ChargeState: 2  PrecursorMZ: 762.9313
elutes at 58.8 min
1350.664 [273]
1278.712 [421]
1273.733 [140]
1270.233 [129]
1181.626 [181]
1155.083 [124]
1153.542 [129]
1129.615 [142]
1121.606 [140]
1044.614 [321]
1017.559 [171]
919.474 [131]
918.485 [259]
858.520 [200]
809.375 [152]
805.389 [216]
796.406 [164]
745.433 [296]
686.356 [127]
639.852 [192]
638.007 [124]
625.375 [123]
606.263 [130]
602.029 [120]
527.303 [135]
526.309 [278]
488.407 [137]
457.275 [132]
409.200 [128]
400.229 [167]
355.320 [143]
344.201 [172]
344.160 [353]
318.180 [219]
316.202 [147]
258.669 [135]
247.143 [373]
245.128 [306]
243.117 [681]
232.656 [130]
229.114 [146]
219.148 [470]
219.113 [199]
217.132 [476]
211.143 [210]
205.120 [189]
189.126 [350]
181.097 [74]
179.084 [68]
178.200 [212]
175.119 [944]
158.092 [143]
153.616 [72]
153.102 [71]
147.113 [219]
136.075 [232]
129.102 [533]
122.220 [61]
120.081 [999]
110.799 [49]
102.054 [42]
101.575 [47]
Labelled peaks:
* 175.119 = y_1 +R
* 745.433 = y_6
* 858.520 = y_7 +I
* 1044.614 = y_9 +SV
* 1278.712 = y_11 +AY
* 247.143 = b_2 +FV
* 318.180 = b_3 +A
* 158.092 = y_1-NH3
* 219.148 = a_2
* 120.081 = immonium F
* 136.075 = immonium Y
Best hit: FVAYSVIGLTLWR, 99%
Precursor error: -1.3 ppm | Explained intensity: 33% | Bonds covered: 6 of 12 | Residues whose order the peaks leave open: F1-V2, S5-V6, G8-W12

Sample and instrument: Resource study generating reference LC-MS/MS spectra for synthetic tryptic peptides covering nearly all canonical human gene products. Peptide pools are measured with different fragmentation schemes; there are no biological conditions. Sample details: run type: standard. Fragmented by HCD. Sample: chemically synthesised peptides.